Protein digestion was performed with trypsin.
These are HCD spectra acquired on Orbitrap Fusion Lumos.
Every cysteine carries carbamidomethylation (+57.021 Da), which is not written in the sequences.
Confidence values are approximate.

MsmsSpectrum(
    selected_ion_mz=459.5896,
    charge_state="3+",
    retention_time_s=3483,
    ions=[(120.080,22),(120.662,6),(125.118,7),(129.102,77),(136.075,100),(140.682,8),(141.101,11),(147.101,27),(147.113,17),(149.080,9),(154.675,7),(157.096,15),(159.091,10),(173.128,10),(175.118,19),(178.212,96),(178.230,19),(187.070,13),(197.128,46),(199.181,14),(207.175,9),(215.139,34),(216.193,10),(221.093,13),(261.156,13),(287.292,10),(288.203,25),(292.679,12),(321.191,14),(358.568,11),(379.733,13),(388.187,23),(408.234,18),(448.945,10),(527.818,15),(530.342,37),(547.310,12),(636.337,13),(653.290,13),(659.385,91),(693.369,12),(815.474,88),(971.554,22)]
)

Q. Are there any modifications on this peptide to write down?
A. Yes. Mods: a diglycine remnant of ubiquitin on K9.

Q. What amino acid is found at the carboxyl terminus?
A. R, that is, arginine.

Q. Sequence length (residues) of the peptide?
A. Its length is 11 residues.

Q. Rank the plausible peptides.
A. ELYGVGVEK(gg)LR
Chance of being right: 0.99
Close rivals: none close

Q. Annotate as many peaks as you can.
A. 129.102 (GV-CO internal); 136.075 (Imm-Y); 157.096 (GV internal); 175.118 (y(1)); 215.139 (a(2)); 221.093 (YG internal); 288.203 (y(2)); 321.191 (y(4)-H2O^2+); 379.733 (y(5)^2+); 388.187 (b(3)-H2O); 408.234 (y(6)^2+); 530.342 (y(3)); 659.385 (y(4)); 815.474 (y(6)); 971.554 (y(8))